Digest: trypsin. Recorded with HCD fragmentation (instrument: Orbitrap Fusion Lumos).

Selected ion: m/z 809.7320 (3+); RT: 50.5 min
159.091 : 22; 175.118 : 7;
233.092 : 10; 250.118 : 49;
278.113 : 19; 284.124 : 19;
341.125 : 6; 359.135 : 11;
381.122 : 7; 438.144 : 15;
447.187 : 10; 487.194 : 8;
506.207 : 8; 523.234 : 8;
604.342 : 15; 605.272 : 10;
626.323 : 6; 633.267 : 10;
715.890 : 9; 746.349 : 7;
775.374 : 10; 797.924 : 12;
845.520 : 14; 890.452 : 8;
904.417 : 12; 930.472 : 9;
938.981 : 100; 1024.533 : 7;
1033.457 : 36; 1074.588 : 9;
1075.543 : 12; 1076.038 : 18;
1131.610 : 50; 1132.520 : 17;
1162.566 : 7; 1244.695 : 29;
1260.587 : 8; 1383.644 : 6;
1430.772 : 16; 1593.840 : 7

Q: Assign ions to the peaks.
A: 175.12: y1 +R; 604.34: y5; 845.52: y7 +KI; 1074.59: y9 +ND; 1131.61: y10 +G; 1244.70: y11 +L; 1430.77: y12 +W; 715.89: y12²⁺; 1593.84: y13 +Y; 890.45: y15²⁺ +GE; 938.98: y16²⁺ +P; 1075.54: y19²⁺ +CGL; 278.11: b2 +NY; 381.12: b3 +C; 438.14: b4 +G; 930.47: y16-NH3²⁺; 250.12: a2; 284.12: internal PGE; 447.19: internal PGEY; 633.27: internal PGEYW; 746.35: internal PGEYWL; 159.09: Imm-W; 1076.04: y19²⁺ iso1

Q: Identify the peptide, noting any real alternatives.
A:
1. NYCGLPGEYWLGNDKISQLTR - 99%

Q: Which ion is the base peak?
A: You are looking at y16²⁺ at m/z 938.981, which corresponds to the last 16 residues (PGEYWLGNDKISQLTR), charge 2+.

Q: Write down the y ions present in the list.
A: y1, y5, y7, y9, y10, y11, y12, y13, y15, y16 and y19.

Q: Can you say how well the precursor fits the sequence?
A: Since the calculated m/z is 809.7302, the error works out to +2.2 ppm.

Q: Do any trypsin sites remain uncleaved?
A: 1 missed, following K15.